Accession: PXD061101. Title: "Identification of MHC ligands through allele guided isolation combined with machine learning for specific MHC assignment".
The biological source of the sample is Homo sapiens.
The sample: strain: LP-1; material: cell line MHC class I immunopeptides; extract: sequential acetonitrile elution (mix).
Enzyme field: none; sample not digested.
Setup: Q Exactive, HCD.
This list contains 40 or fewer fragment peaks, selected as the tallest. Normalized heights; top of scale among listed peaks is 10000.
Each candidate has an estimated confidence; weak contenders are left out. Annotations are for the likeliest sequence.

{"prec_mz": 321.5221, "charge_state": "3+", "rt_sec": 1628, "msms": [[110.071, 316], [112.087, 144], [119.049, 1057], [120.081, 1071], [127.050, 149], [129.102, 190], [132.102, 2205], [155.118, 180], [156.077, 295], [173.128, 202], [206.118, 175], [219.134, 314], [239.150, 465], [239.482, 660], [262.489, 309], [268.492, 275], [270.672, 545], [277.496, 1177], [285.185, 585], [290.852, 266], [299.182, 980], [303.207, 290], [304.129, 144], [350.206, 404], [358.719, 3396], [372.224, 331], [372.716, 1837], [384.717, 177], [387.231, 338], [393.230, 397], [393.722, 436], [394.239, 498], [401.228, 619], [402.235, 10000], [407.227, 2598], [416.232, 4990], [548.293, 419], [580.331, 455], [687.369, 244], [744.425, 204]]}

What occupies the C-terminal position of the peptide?
Leucine or isoleucine, written L/I.

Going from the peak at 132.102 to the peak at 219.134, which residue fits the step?
A gap of 87.032 fits serine (S), residue mass 87.032.

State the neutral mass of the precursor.
By the relation M = (m/z − 1.00728) × 3, M is 961.544 Da.

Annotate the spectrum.
- 132.102: y1 +L
- 219.134: y2 +S
- 270.672: b5^2
- 299.182: b6^2 +G
- 744.425: b7 +F
- 372.716: b7^2
- 416.232: b8^2 +S
- 239.150: b2-17
- 120.081: b2-17^2
- 580.331: b6-17
- 407.227: b8-18^2
- 112.087: Imm-R-17

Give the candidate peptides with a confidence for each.
VRAGRGFSL - 98%